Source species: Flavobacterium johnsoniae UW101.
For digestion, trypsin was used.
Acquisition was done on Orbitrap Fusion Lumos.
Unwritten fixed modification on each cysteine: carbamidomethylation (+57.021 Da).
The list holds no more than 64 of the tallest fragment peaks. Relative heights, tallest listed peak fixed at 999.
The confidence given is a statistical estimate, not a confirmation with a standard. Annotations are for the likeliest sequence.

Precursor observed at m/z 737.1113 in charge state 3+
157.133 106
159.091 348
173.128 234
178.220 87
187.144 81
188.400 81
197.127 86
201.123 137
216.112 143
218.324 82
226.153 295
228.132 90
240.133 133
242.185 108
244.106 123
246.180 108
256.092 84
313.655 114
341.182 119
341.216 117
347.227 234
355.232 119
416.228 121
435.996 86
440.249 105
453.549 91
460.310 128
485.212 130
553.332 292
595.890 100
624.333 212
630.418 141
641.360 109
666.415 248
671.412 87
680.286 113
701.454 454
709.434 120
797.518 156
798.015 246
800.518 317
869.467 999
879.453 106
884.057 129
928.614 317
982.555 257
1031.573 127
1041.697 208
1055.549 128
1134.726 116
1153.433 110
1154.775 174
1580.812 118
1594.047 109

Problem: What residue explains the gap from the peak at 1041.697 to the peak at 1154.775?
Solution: The observed gap, 113.078, agrees with the residue mass of leucine or isoleucine (L/I), 113.084.

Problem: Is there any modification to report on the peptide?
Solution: No, none to report.

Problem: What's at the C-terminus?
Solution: Lysine, symbol K.

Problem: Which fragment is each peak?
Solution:
  246.180 y2 +VK
  347.227 y3 +T
  460.310 y4 +L
  630.418 y6 +GI
  701.454 y7 +A
  800.518 y8 +V
  928.614 y9 +K
  1041.697 y10 +L
  1154.775 y11 +I
  1594.047 y15
  797.518 y15^2
  201.123 b2 +LS
  1055.549 b10
  641.360 b12^2 +IL
  240.133 b3-H2O
  173.128 a2
  228.132 internal VAG
  341.182 internal PKD
  341.216 internal VAGI
  355.232 internal AGIL
  440.249 internal PKDV
  553.332 internal PKDVI
  666.415 internal PKDVIL
  159.091 Imm-W
  798.015 y15^2 13C

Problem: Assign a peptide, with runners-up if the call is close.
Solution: LSGWTAPKDVILKVAGILTVK (almost certain, 99%)

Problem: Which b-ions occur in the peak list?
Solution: b2, b10 and b12.

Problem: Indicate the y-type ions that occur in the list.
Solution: y2, y3, y4, y6, y7, y8, y9, y10, y11 and y15.